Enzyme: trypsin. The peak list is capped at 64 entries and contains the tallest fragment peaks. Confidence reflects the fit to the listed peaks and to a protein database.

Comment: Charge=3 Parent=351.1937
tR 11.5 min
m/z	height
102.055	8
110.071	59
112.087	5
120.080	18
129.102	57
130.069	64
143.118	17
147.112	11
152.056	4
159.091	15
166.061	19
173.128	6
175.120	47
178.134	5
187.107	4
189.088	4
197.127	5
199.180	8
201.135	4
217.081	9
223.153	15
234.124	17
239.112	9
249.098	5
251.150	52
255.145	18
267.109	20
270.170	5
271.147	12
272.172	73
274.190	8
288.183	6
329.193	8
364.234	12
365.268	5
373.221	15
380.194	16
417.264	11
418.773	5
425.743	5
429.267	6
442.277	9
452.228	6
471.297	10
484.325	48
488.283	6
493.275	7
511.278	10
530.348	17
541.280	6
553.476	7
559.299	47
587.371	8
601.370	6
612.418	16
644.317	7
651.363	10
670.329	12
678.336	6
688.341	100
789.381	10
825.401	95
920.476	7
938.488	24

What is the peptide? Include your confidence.
LLHEWTPR
Reliability: 99%

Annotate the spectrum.
175.120: y1 | 272.172: y2 | 373.221: y3 | 559.299: y4 | 688.341: y5 | 825.401: y6 | 938.488: y7 | 364.234: b3 | 493.275: b4 | 255.145: y2-NH3 | 271.147: y4-H2O 2+ | 670.329: y5-H2O | 920.476: y7-H2O | 199.180: a2 | 223.153: int(LH-CO) | 249.098: int(HE-H2O) | 251.150: int(LH) | 267.109: int(HE) | 380.194: int(LHE) | 102.055: imm. E | 110.071: imm. H | 112.087: imm. R-NH3 | 159.091: imm. W

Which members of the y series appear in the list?
y1, y2, y3, y4, y5, y6 and y7.

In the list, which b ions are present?
b3 and b4.

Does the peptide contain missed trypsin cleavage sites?
It has none.

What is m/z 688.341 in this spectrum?
Ion: y5. m/z: 688.341. Corresponds to the last 5 residues (EWTPR), charge 1+.